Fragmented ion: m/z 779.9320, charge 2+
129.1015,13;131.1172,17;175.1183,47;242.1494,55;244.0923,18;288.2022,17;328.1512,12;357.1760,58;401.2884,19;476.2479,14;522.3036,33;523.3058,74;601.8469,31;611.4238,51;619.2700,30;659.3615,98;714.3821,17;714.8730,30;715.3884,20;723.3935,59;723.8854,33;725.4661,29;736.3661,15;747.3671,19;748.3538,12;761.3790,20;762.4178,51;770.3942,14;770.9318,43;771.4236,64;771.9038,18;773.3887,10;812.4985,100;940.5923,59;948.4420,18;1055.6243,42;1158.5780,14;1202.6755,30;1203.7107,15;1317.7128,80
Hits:
1. LQDFDKSNPILLR | 0.99
Modifications: none
Chemical formula: C70H115N19O21
Calculated monoisotopic mass: 1557.8515 Da
Cleavages seen: 11 of 12
Ion assignments: 175.1183 [y1], 288.2022 [y2], 401.2884 [y3], 611.4238 [y5], 725.4661 [y6], 812.4985 [y7], 940.5923 [y8], 1055.6243 [y9], 601.8469 [y10²⁺], 1317.7128 [y11], 659.3615 [y11²⁺], 723.3935 [y12²⁺], 242.1494 [b2], 357.1760 [b3], 619.2700 [b5], 747.3671 [b6], 948.4420 [b8], 1158.5780 [b10], 714.3821 [y12-H2O²⁺], 714.8730 [y12-NH3²⁺], 770.9318 [p-H2O²⁺], 771.4236 [p-NH3²⁺], 244.0923 [internal-QD]

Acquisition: Experimental condition: run type: standard. Fragmentation was carried out by HCD. Material: synthetic peptides.